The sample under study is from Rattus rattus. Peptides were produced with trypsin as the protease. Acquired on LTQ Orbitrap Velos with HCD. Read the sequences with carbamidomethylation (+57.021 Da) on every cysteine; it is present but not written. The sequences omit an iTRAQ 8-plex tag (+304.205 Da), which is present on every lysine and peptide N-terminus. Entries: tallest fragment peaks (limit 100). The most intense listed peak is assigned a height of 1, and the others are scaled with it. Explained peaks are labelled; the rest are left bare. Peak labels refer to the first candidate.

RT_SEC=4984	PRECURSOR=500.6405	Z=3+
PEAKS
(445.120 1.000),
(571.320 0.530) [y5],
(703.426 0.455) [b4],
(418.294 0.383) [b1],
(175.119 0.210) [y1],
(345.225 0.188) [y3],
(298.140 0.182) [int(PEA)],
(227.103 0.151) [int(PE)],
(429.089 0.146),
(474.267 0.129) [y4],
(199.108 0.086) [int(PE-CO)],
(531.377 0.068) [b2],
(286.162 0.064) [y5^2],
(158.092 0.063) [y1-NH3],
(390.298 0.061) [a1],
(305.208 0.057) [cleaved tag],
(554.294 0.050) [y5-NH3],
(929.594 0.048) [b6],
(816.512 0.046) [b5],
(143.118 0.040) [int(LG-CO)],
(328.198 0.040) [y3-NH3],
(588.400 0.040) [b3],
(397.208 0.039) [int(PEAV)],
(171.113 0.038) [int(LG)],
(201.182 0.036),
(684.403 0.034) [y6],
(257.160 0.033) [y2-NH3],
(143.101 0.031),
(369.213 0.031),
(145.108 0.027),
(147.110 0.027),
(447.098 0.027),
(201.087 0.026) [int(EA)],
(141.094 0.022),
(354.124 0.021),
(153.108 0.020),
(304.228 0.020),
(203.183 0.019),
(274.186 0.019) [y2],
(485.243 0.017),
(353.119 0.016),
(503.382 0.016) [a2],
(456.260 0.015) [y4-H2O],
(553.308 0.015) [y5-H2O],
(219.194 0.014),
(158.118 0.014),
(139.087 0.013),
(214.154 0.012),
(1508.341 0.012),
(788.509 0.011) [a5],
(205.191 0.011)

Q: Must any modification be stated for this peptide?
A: Negative.

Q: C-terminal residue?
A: Arginine (R)

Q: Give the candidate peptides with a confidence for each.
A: {"LLGDLLPEAVR": "99%"}

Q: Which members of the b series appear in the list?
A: b1, b2, b3, b4, b5 and b6.

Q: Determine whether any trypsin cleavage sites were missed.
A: Missed sites: 0.

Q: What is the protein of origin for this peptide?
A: Probable E3 ubiquitin-protein ligase IRF2BPL (Irf2bpl, Q5EIC4, Rattus norvegicus), residues 460 to 470; the same sequence is also encoded elsewhere (other genes: 1).